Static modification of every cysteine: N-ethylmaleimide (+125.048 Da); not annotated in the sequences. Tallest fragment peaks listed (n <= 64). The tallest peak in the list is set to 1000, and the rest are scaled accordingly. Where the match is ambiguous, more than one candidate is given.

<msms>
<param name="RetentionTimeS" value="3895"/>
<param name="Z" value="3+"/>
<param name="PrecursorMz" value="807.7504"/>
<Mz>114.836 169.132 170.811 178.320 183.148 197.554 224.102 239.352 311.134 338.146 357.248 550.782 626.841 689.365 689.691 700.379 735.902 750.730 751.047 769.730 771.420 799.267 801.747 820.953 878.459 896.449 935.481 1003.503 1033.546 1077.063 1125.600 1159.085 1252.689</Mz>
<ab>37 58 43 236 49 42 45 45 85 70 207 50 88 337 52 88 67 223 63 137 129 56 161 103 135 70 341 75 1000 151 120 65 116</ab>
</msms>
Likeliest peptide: NGPSPVNDVAAFPPTREDSIPIK - 99%
Chemical formula: C107H169N29O35
Precursor mass error: -1.7 ppm
Intensity explained: 69%
Observed mass: 2420.229 Da
Order not shown by the fragments: P5-V6, P13-I20, P21-K23
Labelled peaks: 338.146 is b4-H2O, 357.248 is y3, 626.841 is y11++, 700.379 is y12++, 735.902 is y13++, 750.730 is y21+++, 769.730 is y22+++, 771.420 is y14++, 801.747 is prec-H2O+++, 820.953 is y15++, 878.459 is y16++, 935.481 is y17++, 1033.546 is y19++, 1077.063 is y20++, 1125.600 is y21++, 1252.689 is y11

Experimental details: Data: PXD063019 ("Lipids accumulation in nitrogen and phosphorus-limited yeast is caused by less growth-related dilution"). The study covers Yarrowia lipolytica and Rhodotorula toruloides. Sample conditions: strain: IFO0880; material: cells; method: label-free data-dependent acquisition, Orbitrap Fusion Lumos. The sample was digested using trypsin. The technique used to fragment the peptides was HCD.